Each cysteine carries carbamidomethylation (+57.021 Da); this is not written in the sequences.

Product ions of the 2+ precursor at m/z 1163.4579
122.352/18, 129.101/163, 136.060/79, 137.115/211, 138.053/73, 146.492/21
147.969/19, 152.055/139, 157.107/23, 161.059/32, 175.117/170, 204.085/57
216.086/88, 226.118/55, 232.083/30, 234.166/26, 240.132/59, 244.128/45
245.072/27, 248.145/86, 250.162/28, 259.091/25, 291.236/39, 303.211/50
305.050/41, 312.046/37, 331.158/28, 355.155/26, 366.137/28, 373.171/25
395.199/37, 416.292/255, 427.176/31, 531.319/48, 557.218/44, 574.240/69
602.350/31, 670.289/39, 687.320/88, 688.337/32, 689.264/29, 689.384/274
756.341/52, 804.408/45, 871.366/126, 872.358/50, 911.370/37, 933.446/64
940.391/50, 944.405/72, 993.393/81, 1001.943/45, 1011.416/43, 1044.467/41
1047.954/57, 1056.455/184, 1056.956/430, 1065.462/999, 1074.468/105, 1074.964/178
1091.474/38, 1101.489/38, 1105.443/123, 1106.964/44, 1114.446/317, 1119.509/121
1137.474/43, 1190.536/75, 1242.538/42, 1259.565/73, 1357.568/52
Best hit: KDSNELS(+79.97)DS(+79.97)AGEEDSADLKR
Certainty: firm
Other contenders: none found
Molecular formula: C85H142N26O46P2
Monoisotopic mass: 2324.9047 Da
Explained intensity: 36%
Backbone bonds with an ion: 15 of 19
Protein: ATPase MORC2 (MORC2, Q9Y6X9)
Precursor neutral mass: 2324.901 Da
Order not shown by the fragments: K1-D2, N4-E5, S7-D8, G11-E12
Peak identities: y1 175.117, y2 303.211, y3 416.292, y4 531.319, y5 602.350, y6 689.384, y7 804.408, y8 933.446, y10 1119.509, y11 1190.536, y12 1357.568, b2 244.128, b3 331.158, b5 574.240, b6 687.320, y1-18 157.107, y9-18 1044.467, y10-18 1101.489, y12-98 1259.565, b2-18 226.118, b5-17 557.218, b6-17 670.289, b7-98 756.341, b8-98 871.366, prec-98^2 1114.446, b8-98 M+1 872.358

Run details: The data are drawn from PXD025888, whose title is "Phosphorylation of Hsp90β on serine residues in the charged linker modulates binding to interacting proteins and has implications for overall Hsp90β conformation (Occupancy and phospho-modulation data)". Source species: Homo sapiens. The instrument used was Orbitrap Fusion.